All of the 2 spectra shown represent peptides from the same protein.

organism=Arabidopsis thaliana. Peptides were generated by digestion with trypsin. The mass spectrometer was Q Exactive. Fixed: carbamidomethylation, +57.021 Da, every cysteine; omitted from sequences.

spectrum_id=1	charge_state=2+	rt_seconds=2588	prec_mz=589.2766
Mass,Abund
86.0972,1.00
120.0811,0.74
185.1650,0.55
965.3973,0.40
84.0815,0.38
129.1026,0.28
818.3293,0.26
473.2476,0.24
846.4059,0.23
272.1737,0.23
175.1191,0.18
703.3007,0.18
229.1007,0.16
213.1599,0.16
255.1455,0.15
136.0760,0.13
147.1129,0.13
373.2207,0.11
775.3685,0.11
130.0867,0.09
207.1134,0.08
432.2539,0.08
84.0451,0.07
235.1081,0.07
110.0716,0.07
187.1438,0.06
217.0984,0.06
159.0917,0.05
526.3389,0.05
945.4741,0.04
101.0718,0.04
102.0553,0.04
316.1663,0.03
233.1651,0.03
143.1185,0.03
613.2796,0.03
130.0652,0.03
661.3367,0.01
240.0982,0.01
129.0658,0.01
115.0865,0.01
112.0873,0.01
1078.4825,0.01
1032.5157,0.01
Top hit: VLFDDDSNPR [0.99]
Identified fragments: 175.12 -> y1, 272.17 -> y2, 473.25 -> y4, 703.30 -> y6, 818.33 -> y7, 965.40 -> y8, 1078.48 -> y9, 213.16 -> b2, 255.15 -> y2-17, 185.17 -> a2, 86.10 -> imm L/I, 112.09 -> imm R-17, 120.08 -> imm F

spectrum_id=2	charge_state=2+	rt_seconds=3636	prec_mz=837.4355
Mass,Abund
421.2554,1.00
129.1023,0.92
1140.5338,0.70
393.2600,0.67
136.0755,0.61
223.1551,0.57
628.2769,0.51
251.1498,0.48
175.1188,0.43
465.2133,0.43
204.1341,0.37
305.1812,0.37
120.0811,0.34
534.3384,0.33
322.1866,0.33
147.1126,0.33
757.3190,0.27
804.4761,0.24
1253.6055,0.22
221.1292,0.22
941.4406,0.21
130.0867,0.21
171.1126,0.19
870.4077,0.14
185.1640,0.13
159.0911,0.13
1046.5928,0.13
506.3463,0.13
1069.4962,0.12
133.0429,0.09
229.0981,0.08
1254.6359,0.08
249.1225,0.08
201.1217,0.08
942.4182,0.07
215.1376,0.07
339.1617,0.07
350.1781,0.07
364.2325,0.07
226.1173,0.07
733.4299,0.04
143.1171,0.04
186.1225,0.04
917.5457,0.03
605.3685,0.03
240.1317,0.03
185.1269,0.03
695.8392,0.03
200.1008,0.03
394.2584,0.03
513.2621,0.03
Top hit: VALHIAQALEYCTGK [0.99]
Identified fragments: 147.11 -> y1, 204.13 -> y2, 305.18 -> y3, 465.21 -> y4, 628.28 -> y5, 757.32 -> y6, 870.41 -> y7, 941.44 -> y8, 1069.50 -> y9, 1140.53 -> y10, 1253.61 -> y11, 695.84 -> y12^2, 171.11 -> b2, 421.26 -> b4, 534.34 -> b5, 605.37 -> b6, 733.43 -> b7, 804.48 -> b8, 917.55 -> b9, 1046.59 -> b10, 129.10 -> y1-18, 130.09 -> y1-17, 186.12 -> y2-18, 143.12 -> a2, 393.26 -> a4, 506.35 -> a5, 185.13 -> int. AL, 200.10 -> int. AQ, 223.16 -> int. LH-28, 251.15 -> int. LH, 322.19 -> int. ALH, 364.23 -> int. LHI, 133.04 -> imm C(cam), 136.08 -> imm Y

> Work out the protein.
Serine/threonine-protein kinase BSK7 (BSK7, F4I3M3).

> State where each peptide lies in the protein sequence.
VALHIAQALEYCTGK (160-174), VLFDDDSNPR (187-196).

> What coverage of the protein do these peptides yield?
25 of 487 amino acid residues (5%).